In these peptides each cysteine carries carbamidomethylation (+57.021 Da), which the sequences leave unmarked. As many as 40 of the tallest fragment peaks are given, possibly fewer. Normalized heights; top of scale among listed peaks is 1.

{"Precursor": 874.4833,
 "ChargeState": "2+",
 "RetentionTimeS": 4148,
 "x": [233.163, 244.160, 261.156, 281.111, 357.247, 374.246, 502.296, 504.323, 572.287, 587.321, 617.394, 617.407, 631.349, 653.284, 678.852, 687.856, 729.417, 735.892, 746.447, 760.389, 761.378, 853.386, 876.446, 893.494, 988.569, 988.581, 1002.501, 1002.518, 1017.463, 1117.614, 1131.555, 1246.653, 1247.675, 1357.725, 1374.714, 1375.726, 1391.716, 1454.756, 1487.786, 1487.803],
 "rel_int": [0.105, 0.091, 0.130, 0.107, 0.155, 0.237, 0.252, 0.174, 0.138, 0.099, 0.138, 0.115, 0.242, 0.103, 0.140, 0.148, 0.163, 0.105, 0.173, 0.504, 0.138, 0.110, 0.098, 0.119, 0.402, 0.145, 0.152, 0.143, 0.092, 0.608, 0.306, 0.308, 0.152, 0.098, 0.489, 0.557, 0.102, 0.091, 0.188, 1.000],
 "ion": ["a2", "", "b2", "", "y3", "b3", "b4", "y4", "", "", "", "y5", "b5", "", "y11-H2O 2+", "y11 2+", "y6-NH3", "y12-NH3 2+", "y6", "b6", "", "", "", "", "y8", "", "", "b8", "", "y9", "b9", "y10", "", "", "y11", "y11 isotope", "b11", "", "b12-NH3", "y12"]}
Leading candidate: FIIQEEIEELFLPK
Estimated confidence: firm
Mods: none
Formula: C84H130N16O24
Calculated monoisotopic mass: 1746.9444 Da
Bond coverage: 9 of 13
Precursor neutral mass: 1746.952 Da
Order not shown by the fragments: F1-I2, I7-E8, L12-K14

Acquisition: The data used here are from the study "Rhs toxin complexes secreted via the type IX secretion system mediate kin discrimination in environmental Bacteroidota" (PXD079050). The sample analysed here came from Chryseobacterium nematophagum. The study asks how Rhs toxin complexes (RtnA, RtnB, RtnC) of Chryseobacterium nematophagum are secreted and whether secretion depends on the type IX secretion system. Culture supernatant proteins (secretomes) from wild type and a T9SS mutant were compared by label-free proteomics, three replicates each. Conditions of this sample: material: culture supernatant (secreted proteins); genotype: wild type; time: overnight culture; extract: TCA precipitation. The proteins underwent trypsin digestion. Acquired on timsTOF HT.